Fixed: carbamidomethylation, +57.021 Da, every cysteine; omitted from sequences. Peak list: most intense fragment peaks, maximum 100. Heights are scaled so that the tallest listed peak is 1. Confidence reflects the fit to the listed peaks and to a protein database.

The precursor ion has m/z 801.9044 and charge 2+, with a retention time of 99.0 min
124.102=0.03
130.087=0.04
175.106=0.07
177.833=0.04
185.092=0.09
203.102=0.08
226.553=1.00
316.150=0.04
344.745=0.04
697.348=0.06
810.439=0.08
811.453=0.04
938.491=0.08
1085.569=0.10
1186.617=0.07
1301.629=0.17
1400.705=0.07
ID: TTVDTFQIFLMMR
Match probability: 99%
Alternatives: nothing close
Modified residues: none
Mass error: -0.2 ppm
Observed mass: 1601.794 Da
Peak assignments: 175.11: a(2); 185.09: b(2)-18; 203.10: b(2); 316.15: int(TVD); 697.35: y(5); 810.44: y(6); 938.49: y(7); 1085.57: y(8); 1186.62: y(9); 1301.63: y(10); 1400.71: y(11)

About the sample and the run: Sample conditions: organism: Fervidobacterium sp; strain: DSM 21710; genome: CP126500. Peptides were generated by digestion with trypsin. Data acquired on Orbitrap Exploris 480.